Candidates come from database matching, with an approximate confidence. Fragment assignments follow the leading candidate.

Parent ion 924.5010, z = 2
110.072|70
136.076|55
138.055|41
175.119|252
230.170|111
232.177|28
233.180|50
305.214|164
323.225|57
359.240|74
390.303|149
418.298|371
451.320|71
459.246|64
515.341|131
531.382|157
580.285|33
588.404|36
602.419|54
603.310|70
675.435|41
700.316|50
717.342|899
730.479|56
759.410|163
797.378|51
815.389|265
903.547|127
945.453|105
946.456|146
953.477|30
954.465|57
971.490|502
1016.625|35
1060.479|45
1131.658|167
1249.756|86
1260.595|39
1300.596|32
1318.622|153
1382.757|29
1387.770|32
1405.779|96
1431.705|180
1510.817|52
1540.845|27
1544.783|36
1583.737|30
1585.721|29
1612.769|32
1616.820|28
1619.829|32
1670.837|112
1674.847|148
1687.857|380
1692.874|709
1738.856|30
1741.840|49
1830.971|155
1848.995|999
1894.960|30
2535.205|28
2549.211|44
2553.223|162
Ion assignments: y(1) +R 175.119, y(4) +NQY 580.285, y(5) +H 717.342, y(7) +ID 945.453, y(8) +D 1060.479, y(10) +SL 1260.595, b(1) +(tmtpro)-L 418.298, b(2) +L 531.382, b(3) +G 588.404, b(4) +S 675.435, b(6) +LD 903.547, b(7) +I 1016.625, b(8) +D 1131.658, b(10) +HN 1382.757, b(11) +Q 1510.817, y(5)-NH3 700.316, y(11)-NH3 1300.596, a(1) 390.303, imm H 110.072, imm Y 136.076, tag ion 305.214
Top hit: (tmtpro)-LLGSLDIDHNQYR
How sure: 99%
Modifications: a TMTpro tag on the N-terminus | Chemical formula: C75[13C]7H131N21[15N]2O25 | Theoretical neutral mass: 1846.9862 Da | Precursor mass error: +0.7 ppm | Intensity explained: 34% | Backbone bonds with an ion: 12 of 12 | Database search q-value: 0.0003 | From protein: Myosin heavy chain, cardiac muscle isoform isoform X3 (LOC103050634, A0A9F2QWV4) | Protein positions: 835-847 | Precursor neutral mass: 1846.987 Da | Residues whose order the peaks leave open: none

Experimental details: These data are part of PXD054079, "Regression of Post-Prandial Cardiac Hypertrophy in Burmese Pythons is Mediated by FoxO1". The biological material was derived from Python bivittatus. Experimental condition: material: heart ventricle tissue; mixed: pooled feeding timepoints (TMT multiplex). The proteins had been digested by trypsin. MS used: Q Exactive HF-X. Fragment peaks have been charge-reduced to 1+ wherever their charge could be determined.